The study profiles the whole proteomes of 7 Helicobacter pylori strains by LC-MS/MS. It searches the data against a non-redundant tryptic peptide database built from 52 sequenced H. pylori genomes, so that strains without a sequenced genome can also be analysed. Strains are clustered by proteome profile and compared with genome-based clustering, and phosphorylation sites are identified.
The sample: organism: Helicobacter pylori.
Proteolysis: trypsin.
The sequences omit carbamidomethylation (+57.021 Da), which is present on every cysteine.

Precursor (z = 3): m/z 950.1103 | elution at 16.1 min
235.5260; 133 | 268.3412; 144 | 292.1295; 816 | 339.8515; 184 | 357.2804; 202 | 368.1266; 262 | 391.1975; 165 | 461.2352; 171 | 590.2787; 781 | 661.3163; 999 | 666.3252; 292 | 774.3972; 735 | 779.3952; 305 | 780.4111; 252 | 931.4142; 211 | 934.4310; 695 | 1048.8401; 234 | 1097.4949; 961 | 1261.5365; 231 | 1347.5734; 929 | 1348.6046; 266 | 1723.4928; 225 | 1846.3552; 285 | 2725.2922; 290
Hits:
1. SGFVQFLTNTFSTASYYCLAEENAK, probability 90%
Modified residues: only the fixed ones; Molecular formula: C128H186N30O42S; Error: +1.0 ppm; Backbone bonds with an ion: 9 of 24; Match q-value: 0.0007; Taxon: Helicobacter pylori; Precursor neutral mass: 2847.309 Da; Order not fixed by the main ion series: S1-F3, Q5-F6, L7-Y16, E22-K25
Matched peaks: 661.3163 is y6; 1097.4949 is y9; 292.1295 is b3; 590.2787 is y5; 774.3972 is y7; 934.4310 is y8; 666.3252 is b6; 461.2352 is y4; 391.1975 is b4